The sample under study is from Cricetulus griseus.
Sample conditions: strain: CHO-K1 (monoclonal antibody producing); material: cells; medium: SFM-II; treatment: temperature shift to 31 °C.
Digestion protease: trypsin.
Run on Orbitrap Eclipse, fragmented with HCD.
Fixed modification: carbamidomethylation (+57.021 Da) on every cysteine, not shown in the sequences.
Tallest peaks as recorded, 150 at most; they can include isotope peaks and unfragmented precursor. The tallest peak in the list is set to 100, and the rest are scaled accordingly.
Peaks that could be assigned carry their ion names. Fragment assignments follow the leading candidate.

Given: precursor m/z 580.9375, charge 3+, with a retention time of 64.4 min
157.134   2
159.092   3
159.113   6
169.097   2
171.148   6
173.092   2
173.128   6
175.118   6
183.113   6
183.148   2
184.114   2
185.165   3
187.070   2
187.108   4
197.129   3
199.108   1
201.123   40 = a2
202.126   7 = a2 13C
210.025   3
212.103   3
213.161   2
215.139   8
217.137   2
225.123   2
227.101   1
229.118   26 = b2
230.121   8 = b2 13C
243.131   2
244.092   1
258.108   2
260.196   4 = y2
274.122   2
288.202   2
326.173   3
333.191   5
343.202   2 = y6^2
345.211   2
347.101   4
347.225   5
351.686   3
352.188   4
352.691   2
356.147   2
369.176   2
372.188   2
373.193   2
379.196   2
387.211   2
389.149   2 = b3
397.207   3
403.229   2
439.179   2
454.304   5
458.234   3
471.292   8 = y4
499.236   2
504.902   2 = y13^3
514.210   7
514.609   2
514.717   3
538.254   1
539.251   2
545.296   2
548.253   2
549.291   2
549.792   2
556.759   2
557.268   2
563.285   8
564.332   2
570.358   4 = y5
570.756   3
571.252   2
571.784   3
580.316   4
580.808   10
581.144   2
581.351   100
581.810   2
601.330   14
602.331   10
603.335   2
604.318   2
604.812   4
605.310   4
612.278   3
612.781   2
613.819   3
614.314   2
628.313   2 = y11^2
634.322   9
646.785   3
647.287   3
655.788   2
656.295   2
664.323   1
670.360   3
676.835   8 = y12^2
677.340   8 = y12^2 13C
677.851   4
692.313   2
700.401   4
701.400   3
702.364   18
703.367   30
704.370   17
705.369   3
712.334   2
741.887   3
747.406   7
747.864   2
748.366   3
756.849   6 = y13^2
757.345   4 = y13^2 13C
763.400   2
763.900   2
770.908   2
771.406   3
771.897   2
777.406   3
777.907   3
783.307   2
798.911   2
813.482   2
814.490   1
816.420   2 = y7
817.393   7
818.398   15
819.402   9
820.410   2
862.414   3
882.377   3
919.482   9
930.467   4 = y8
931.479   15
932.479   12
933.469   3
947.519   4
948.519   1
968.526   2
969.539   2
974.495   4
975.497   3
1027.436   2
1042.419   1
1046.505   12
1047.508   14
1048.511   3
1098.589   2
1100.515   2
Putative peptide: DICPSTHNMDVPNIK (0.99)
Mods: only the fixed ones; Chemical formula: C72H117N21O25S2; Share of listed intensity explained: 18%; Cleavages seen: 9 of 14; Observed mass: 1739.791 Da; Peptide ends: one end was not made by the enzyme; Order not fixed by the main ion series: D1-I2, S5-H7, P12-N13, I14-K15